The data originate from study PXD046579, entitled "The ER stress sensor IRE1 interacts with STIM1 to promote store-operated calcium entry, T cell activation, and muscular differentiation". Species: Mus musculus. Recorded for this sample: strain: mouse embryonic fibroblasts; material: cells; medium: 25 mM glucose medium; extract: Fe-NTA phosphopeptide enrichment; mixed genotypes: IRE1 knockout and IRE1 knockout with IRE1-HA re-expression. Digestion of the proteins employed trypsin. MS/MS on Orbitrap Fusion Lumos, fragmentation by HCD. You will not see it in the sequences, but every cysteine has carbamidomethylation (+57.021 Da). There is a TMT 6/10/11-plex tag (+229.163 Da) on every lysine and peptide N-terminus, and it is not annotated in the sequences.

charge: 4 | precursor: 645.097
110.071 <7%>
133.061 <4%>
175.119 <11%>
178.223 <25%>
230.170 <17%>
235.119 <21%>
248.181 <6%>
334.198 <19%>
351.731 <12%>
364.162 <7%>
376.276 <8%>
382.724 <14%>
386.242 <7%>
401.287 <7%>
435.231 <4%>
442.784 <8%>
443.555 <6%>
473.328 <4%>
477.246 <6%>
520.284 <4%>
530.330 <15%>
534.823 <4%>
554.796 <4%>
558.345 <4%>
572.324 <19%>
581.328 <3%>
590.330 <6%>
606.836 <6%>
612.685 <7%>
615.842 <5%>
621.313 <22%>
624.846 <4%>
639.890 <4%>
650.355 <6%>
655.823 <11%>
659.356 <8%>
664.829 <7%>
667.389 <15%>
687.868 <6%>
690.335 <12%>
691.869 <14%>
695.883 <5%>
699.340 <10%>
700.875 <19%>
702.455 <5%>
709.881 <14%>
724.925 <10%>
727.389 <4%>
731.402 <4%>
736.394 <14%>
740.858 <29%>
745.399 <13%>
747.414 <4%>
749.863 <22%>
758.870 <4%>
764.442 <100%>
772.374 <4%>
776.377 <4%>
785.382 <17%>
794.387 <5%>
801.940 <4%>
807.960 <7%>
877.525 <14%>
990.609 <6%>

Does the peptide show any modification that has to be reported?
Yes. What should be reported: phosphorylation on S3.

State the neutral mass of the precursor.
2576.359 Da, from (m/z − 1.00728) × 4.

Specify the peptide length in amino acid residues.
Number of residues: 19.

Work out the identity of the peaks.
y1 +R 175.119, y3 +LI 401.287, y4 +E 530.330, y5 +H 667.389, y5++ 334.198, y6 +P 764.442, y6++ 382.724, y7 +I 877.525, y8 +I 990.609, b2 +KD 702.455, b2++ 351.731, b3++ +S(+79.97) 435.231, b5++ +LG 520.284, b7++ +SD 621.313, b8++ +S 664.829, b10++ +ST 758.870, b11++ +A 794.387, y6-NH3 747.414, b3-H3PO4++ 386.242, b4-H3PO4++ 442.784, b6-H2O++ 554.796, b7-H3PO4++ 572.324, b8-H3PO4++ 615.842, b8-H2O++ 655.823, b9-H3PO4++ 659.356, b9-H2O++ 699.340, b10-H3PO4++ 709.881, b10-H2O++ 749.863, b11-H3PO4++ 745.399, b11-H2O++ 785.382, b12-H3PO4++ 801.940, PH internal 235.119, PHE internal 364.162, IPHE internal 477.246, PHELI internal 590.330, imm(H) 110.071, whole tag 230.170

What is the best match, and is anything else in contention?
KDS(+79.97)LGSDSSTAIIPHELIR - 0.99

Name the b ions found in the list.
b2, b3, b5, b7, b8, b10 and b11.

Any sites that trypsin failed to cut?
Missed cleavage count: 1; located after K1.